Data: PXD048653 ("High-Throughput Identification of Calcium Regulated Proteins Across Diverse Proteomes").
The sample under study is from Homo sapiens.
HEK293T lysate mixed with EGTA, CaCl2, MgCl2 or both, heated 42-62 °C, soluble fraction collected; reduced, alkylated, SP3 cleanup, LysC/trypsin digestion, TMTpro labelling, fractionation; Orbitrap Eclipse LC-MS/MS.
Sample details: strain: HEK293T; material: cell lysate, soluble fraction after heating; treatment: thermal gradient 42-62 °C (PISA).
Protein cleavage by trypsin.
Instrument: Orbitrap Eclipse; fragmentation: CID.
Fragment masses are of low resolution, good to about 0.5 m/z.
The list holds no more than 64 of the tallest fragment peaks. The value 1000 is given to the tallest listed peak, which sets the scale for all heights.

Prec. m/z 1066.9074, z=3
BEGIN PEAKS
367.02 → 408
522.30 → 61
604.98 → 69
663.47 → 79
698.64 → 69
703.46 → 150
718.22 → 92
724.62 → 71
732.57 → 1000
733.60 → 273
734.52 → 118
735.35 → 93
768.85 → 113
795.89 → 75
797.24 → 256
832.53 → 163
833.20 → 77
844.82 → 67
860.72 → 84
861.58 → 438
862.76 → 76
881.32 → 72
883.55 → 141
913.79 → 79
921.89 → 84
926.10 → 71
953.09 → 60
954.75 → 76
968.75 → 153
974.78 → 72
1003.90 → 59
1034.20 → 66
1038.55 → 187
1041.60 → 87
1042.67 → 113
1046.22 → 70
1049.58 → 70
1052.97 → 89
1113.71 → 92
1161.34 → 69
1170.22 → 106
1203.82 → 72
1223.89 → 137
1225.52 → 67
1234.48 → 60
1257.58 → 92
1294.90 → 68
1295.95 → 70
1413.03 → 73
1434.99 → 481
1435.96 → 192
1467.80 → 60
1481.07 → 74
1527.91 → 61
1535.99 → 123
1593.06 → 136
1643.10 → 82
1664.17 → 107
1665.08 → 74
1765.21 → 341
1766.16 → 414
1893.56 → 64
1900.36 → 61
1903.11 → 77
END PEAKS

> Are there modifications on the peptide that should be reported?
Yes. The peptide carries the following: a TMTpro tag on the N-terminus and a TMTpro tag on K26.

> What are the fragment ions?
y4 at 732.57, y4++ at 367.02, y5 at 861.58, y6 at 974.78, y8++ at 604.98, y10 at 1434.99, y10++ at 718.22, y11 at 1535.99, y11++ at 768.85, y13++ at 860.72, y15++ at 953.09, b4 at 663.47, b7 at 968.75, b10 at 1223.89, b11 at 1294.90, b14 at 1593.06, b14++ at 797.24, b15 at 1664.17, b15++ at 832.53, b16 at 1765.21, b22++ at 1234.48, y4 isotope at 733.60, y5 isotope at 862.76, y10 isotope at 1435.96, b15 isotope at 1665.08, b16 isotope at 1766.16

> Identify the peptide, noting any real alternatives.
[+304.2071]-GAMVASFSPAAGQLATPESFIEPPSK[+304.2071]
Conf.: 99%
Other possibilities: none close

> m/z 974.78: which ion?
m/z 974.78 is identified as y6, representing the last 6 residues (IEPPSK), charge 1+.